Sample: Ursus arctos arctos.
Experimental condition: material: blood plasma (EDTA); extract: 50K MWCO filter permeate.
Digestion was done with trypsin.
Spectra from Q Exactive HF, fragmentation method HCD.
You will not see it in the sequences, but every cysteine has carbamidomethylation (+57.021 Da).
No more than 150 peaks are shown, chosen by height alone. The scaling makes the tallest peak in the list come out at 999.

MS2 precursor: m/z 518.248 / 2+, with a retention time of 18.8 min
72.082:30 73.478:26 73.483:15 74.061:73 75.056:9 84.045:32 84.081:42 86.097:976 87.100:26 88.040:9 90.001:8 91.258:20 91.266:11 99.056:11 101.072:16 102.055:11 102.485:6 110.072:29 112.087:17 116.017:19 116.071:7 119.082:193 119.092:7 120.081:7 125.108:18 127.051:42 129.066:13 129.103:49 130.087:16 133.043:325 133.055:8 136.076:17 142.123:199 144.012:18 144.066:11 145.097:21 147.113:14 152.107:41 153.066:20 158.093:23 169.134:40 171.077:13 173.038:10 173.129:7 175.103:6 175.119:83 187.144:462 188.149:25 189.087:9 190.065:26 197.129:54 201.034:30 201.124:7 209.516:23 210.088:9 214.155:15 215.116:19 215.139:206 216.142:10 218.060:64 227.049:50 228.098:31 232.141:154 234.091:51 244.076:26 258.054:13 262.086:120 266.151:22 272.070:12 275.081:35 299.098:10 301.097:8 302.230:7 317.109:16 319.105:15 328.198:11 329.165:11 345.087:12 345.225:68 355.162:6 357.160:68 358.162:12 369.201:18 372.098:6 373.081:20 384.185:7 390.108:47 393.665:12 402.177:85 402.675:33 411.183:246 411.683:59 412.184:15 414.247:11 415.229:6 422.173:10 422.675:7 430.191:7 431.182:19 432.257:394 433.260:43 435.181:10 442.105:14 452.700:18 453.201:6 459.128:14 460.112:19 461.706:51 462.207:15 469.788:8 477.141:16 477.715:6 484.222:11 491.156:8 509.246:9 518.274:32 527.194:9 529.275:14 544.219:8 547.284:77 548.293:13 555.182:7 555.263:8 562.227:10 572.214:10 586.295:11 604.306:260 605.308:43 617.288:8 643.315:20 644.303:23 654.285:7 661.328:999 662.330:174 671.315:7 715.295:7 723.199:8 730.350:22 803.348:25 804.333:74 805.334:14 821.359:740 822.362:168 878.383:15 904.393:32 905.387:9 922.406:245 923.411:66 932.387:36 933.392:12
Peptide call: ITCGGN(+0.98)SIGR 99%
Modified residues: deamidation on N6
Elemental formula: C40H70N14O16S
Calculated monoisotopic mass: 1034.4815 Da
Explained intensity: 80%
Bonds covered: 9 of 9
Precursor neutral mass: 1034.481 Da
Peak annotations: 661.328 (y(7)), 86.097 (immonium L/I), 821.359 (y(8)), 187.144 (a(2)), 432.257 (y(4)), 133.043 (immonium C(cam)), 604.306 (y(6)), 411.183 (y(8)++), 922.406 (y(9)), 215.139 (b(2)), 662.330 (y(7) iso1), 822.362 (y(8) iso1), 232.141 (y(2)), 262.086 (internal-TC), 402.177 (y(8)-H2O++), 175.119 (y(1)), 547.284 (y(5)), 804.333 (y(8)-NH3), 74.061 (immonium T), 345.225 (y(3)), 357.160 (b(3)-H2O), 923.411 (y(9) iso1), 218.060 (internal-CG), 411.683 (y(8)++ iso1), 197.129 (b(2)-H2O), 461.706 (y(9)++), 234.091 (internal-TC-CO), 390.108 (internal-CGGN(+0.98)), 605.308 (y(6) iso1), 433.260 (y(4) iso1), 275.081 (internal-CGG), 402.675 (y(8)-H2O++ iso1), 904.393 (y(9)-H2O), 190.065 (internal-CG-CO), 87.100 (immonium L/I iso1), 244.076 (internal-TC-H2O), 188.149 (a(2) iso1), 803.348 (y(8)-H2O), 158.093 (y(1)-NH3), 644.303 (y(7)-NH3), 643.315 (y(7)-H2O), 215.116 (y(2)-NH3), 452.700 (y(9)-H2O++), 112.087 (immonium R-NH3), 317.109 (internal-GGN(+0.98)S), 412.184 (y(8)++ iso2), 462.207 (y(9)++ iso1), 319.105 (internal-TCG), 805.334 (y(8)-NH3 iso1), 529.275 (y(5)-H2O), 358.162 (b(3)-H2O iso1), 414.247 (y(4)-H2O), 328.198 (y(3)-NH3), 586.295 (y(6)-H2O), 216.142 (b(2) iso1), 509.246 (p-H2O++), 301.097 (internal-TCG-H2O), 201.124 (internal-SI), 173.129 (internal-SI-CO), 415.229 (y(4)-NH3), 453.201 (y(9)-H2O++ iso1)